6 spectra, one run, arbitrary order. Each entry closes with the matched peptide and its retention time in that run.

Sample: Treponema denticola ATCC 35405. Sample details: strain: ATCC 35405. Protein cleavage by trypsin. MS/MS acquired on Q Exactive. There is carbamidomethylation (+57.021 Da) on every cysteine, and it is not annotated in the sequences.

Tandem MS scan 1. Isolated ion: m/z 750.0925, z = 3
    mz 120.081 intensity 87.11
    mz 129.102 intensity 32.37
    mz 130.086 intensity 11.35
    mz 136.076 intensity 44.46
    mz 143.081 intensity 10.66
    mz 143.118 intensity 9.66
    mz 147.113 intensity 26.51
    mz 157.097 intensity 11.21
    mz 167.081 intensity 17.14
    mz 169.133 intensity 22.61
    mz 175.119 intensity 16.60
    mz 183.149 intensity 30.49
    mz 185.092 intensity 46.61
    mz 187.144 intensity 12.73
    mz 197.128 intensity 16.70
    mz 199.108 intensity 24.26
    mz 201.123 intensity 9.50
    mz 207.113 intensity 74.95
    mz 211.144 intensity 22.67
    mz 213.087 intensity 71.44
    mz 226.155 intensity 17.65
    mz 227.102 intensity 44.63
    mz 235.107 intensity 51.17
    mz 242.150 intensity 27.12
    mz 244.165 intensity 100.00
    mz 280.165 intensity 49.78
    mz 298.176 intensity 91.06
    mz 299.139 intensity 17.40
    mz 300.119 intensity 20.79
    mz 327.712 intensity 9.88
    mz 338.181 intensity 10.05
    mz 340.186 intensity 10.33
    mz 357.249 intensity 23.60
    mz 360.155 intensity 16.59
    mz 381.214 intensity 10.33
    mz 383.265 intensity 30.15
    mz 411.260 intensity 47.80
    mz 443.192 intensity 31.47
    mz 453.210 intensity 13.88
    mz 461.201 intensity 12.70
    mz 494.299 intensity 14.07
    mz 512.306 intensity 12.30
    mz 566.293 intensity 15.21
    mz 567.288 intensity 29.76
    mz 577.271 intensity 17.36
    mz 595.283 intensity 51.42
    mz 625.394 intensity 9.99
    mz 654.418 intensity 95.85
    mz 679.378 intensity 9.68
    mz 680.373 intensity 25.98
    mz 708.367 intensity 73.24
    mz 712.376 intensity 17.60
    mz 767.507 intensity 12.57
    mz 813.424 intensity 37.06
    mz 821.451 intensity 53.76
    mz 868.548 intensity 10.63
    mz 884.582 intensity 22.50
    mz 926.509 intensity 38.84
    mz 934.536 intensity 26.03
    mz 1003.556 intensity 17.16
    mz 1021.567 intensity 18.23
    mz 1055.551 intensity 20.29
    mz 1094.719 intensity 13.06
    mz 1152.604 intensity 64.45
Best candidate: AALDSHILLSPDFTIPSILPK 0.99
Labelled peaks: y1 = 147.113, y2 = 244.165, y3 = 357.249, y6 = 654.418, y6^2 = 327.712, y7 = 767.507, y8 = 868.548, b2 = 143.081, b6 = 595.283, b7 = 708.367, b8 = 821.451, b9 = 934.536, b10 = 1021.567, y1-18 = 129.102, y1-17 = 130.086, y2-18 = 226.155, b6-18 = 577.271, b10-18 = 1003.556, a6 = 567.288, a7 = 680.373, LSP-18 internal = 280.165, LSP internal = 298.176, SPD internal = 300.119, SHI internal = 338.181, PDF internal = 360.155, LLSP internal = 411.260, LDSH internal = 453.210, PDFT internal = 461.201, F immonium = 120.081
Eluted at 79.4 min

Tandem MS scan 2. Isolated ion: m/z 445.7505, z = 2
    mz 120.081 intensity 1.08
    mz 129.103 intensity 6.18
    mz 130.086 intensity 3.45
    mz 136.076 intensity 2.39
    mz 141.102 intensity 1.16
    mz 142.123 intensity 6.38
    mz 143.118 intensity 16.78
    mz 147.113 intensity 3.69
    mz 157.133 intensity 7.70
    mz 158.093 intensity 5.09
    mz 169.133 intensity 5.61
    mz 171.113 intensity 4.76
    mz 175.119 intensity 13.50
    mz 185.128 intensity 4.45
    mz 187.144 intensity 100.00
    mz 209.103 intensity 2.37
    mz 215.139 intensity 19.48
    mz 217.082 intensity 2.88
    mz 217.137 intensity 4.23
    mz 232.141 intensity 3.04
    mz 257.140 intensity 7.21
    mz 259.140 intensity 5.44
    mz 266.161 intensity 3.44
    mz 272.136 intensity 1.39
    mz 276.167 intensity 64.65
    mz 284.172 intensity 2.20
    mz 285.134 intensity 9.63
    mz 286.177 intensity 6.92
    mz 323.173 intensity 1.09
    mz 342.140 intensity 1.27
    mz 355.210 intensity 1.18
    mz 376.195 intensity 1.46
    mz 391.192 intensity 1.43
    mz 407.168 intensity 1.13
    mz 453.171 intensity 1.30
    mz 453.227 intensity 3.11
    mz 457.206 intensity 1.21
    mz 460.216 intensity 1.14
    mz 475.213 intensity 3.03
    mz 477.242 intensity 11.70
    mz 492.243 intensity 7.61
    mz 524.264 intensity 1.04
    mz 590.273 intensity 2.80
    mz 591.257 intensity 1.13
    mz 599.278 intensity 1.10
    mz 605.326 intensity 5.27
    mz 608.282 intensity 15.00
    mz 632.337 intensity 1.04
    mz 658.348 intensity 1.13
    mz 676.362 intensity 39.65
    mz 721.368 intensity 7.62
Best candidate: TIAITDTR 0.99
Labelled peaks: y1 = 175.119, y2 = 276.167, y3 = 391.192, y4 = 492.243, y5 = 605.326, y6 = 676.362, b2 = 215.139, b3 = 286.177, y1-17 = 158.093, y2-17 = 259.140, y4-17 = 475.213, y6-18 = 658.348, a2 = 187.144, IA-28 internal = 157.133, IA internal = 185.128, TD internal = 217.082
Probable second peptide in the scan: HFPAATLEDAHK [z=3] - y1 = 147.113, y2 = 284.172, b2 = 285.134, y3 = 355.210, b4 = 453.227, b5 = 524.264, y5 = 599.278
Eluted at 35.0 min

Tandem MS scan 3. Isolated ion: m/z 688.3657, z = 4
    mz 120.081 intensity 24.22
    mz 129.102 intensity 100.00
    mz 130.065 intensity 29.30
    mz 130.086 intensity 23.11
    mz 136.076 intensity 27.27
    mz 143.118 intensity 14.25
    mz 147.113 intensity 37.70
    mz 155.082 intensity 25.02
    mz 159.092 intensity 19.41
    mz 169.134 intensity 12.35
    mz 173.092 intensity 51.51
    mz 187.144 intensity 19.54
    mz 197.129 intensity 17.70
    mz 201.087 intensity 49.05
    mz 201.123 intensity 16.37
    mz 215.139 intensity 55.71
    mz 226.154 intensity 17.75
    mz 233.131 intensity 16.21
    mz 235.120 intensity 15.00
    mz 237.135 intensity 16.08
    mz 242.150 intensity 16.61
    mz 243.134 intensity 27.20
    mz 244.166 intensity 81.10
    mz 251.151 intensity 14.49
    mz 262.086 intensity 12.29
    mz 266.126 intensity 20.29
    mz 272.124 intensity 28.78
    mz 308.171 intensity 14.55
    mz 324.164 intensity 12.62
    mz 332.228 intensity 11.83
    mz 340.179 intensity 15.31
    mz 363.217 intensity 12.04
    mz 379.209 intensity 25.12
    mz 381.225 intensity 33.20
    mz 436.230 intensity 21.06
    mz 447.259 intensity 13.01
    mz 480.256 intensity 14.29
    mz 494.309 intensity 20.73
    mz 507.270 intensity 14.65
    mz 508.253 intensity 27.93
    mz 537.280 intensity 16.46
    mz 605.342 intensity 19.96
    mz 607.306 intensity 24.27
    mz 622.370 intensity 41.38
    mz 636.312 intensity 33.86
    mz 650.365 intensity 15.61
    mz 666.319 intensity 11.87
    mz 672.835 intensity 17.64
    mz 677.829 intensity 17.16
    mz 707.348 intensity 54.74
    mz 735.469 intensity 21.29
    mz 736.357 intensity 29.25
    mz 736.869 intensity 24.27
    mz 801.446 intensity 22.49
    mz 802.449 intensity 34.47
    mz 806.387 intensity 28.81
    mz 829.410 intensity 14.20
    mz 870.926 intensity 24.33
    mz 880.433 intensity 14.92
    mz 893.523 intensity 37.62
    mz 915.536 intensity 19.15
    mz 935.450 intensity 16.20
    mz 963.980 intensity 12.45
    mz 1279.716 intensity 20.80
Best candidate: AEAVHQAVEGGVSHVWTVSALQLHPK 0.99
Labelled peaks: y1 = 147.113, y2 = 244.166, y3 = 381.225, y4 = 494.309, y5 = 622.370, y8 = 893.523, y11 = 1279.716, b2 = 201.087, b3 = 272.124, b5 = 508.253, b6 = 636.312, b7 = 707.348, b16^2 = 829.410, y1-18 = 129.102, y1-17 = 130.086, y2-18 = 226.154, y3-18 = 363.217, y5-17 = 605.342, b14-18^2 = 677.829, b17-18^2 = 870.926, b19-18^2 = 963.980, a2 = 173.092, a5 = 480.256, TV internal = 201.123, HP internal = 235.120, VH internal = 237.135, LQ internal = 242.150, LH internal = 251.151, HQ internal = 266.126, AVH internal = 308.171, VSH internal = 324.164, QLH internal = 379.209, AVHQ internal = 436.230, W immonium = 159.092
Eluted at 64.2 min

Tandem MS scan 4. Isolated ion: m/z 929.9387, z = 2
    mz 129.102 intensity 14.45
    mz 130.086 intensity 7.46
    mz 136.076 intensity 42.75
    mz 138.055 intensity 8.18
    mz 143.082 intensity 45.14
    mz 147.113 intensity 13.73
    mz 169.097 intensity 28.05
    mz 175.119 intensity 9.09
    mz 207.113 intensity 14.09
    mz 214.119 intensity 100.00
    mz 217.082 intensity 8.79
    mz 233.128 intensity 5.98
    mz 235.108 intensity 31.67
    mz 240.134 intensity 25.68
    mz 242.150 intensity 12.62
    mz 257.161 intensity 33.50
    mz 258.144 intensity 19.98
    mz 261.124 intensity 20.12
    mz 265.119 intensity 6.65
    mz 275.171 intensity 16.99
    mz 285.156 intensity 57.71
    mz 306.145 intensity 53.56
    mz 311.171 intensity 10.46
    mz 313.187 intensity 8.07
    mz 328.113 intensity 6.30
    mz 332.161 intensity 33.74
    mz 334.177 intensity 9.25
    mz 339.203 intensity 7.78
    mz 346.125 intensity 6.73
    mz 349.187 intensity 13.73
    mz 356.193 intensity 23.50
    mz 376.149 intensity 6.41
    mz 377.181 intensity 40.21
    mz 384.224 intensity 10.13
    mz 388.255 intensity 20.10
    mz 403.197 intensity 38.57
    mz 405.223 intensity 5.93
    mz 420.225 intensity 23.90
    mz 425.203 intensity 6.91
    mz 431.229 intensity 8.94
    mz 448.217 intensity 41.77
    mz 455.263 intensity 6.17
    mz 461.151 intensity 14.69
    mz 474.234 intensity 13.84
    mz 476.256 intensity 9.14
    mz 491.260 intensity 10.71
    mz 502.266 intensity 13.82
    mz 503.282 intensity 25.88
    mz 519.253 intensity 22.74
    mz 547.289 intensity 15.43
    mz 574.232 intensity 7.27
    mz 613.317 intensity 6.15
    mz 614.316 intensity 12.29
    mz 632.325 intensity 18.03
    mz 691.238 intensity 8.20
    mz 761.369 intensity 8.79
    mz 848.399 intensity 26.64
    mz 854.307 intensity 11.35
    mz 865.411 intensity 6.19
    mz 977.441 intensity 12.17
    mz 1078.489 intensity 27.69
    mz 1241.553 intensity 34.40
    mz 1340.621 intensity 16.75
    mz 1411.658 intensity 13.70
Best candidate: AAAAYAVYTESEEDLQK 0.99
Labelled peaks: y1 = 147.113, y2 = 275.171, y3 = 388.255, y4 = 503.282, y5 = 632.325, y6 = 761.369, y7 = 848.399, y8 = 977.441, y9 = 1078.489, y10 = 1241.553, y11 = 1340.621, y12 = 1411.658, b2 = 143.082, b3 = 214.119, b4 = 285.156, b5 = 448.217, b6 = 519.253, y1-18 = 129.102, y1-17 = 130.086, y2-18 = 257.161, y2-17 = 258.144, y5-18 = 614.316, a5 = 420.225, a6 = 491.260, AY-28 internal = 207.113, ES internal = 217.082, AY internal = 235.108, LQ internal = 242.150, YT internal = 265.119, AAY internal = 306.145, ESE-18 internal = 328.113, YAV internal = 334.177, ESE internal = 346.125, AAAY internal = 377.181, SEED internal = 461.151, Y immonium = 136.076
Eluted at 57.8 min

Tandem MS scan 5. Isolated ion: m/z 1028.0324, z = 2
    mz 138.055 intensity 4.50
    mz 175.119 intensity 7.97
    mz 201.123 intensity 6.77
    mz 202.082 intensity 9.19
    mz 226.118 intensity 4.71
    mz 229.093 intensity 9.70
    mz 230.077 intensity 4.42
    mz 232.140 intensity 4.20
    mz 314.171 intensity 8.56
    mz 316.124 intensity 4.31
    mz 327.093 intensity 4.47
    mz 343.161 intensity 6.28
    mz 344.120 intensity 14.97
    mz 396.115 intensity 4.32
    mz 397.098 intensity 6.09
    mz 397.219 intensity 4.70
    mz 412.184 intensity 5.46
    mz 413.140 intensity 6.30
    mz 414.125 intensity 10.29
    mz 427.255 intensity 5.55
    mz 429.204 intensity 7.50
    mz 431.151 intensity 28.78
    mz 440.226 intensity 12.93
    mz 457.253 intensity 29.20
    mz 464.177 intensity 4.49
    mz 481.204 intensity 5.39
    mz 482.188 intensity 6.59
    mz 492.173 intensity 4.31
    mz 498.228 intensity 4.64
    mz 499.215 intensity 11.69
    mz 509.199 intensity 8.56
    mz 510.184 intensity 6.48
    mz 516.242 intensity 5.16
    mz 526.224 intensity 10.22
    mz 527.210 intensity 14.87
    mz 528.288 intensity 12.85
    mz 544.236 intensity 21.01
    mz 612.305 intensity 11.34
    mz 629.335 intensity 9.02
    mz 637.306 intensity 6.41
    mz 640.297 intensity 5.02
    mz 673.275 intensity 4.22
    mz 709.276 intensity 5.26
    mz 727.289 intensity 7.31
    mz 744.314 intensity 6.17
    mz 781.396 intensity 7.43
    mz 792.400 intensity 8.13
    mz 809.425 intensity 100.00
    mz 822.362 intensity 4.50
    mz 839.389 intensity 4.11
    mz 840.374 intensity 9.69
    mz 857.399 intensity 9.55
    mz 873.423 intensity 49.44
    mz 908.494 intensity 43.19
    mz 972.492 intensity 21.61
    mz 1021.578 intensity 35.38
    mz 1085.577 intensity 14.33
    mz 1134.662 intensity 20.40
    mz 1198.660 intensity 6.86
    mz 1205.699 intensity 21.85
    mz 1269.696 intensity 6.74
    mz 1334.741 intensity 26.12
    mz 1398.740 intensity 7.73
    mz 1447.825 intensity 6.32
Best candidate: ISNNDIEALIVPM(ox)TAPQGR 0.99
Labelled peaks: y1 = 175.119, y2 = 232.140, y4 = 457.253, y5 = 528.288, y6 = 629.335, y8 = 873.423, y9 = 972.492, y10 = 1085.577, y11 = 1198.660, y12 = 1269.696, y13 = 1398.740, b2 = 201.123, b4 = 429.204, b5 = 544.236, b8 = 857.399, y4-17 = 440.226, y6-17 = 612.305, y8-64 = 809.425, y9-64 = 908.494, y10-64 = 1021.578, y11-64 = 1134.662, y12-64 = 1205.699, y13-64 = 1334.741, y14-64 = 1447.825, b4-17 = 412.184, b5-18 = 526.224, b5-17 = 527.210, b6-17 = 640.297, b8-18 = 839.389, b8-17 = 840.374, a5 = 516.242, IEA internal = 314.171, SNN internal = 316.124, NDI internal = 343.161, NND internal = 344.120, IEAL internal = 427.255, SNND internal = 431.151
Eluted at 75.7 min

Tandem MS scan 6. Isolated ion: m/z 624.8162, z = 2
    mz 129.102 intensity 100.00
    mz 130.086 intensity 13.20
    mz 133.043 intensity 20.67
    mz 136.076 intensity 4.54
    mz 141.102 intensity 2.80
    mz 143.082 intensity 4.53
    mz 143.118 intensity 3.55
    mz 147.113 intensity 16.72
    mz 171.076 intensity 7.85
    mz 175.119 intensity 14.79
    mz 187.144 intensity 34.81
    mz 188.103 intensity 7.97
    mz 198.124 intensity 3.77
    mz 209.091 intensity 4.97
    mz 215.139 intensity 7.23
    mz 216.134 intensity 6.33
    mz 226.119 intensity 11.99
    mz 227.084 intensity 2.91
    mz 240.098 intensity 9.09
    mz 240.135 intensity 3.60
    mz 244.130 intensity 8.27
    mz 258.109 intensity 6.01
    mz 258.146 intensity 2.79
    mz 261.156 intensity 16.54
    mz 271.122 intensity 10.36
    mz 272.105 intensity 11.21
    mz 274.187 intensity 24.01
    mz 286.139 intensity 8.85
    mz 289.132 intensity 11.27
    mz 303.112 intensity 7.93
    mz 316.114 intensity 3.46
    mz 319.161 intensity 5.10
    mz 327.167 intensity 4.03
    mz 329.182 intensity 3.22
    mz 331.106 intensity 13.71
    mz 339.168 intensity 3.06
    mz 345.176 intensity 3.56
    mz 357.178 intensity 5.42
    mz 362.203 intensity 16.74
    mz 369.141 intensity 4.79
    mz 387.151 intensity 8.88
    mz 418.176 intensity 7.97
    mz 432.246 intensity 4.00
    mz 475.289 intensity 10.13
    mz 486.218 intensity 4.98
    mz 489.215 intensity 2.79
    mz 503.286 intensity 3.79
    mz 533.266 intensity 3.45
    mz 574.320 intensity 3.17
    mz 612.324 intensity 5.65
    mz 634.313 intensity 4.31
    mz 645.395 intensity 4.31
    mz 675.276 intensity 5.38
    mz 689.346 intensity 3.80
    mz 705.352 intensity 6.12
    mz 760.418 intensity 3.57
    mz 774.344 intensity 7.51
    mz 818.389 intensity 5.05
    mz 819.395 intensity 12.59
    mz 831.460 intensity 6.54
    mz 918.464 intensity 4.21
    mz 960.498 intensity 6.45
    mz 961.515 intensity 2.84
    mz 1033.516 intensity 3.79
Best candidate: CKEADAVLTNK 0.99
Labelled peaks: y1 = 147.113, y2 = 261.156, y3 = 362.203, y4 = 475.289, y6 = 645.395, y7 = 760.418, y8 = 831.460, y9 = 960.498, b2 = 289.132, b3 = 418.176, b4 = 489.215, b6 = 675.276, b7 = 774.344, y1-18 = 129.102, y1-17 = 130.086, y2-17 = 244.130, y3-17 = 345.176, b2-18 = 271.122, b2-17 = 272.105, a1 = 133.043, ADA internal = 258.109, DAV internal = 286.139, EAD internal = 316.114, KEA internal = 329.182, ADAV internal = 357.178, EADA internal = 387.151
Probable second peptide in the scan: TISKEDAALGDK [z=2] - b2 = 215.139, y3 = 319.161, y4 = 432.246, y5 = 503.286, y6 = 574.320, y7 = 689.346, y8 = 818.389, y10 = 1033.516
Eluted at 26.8 min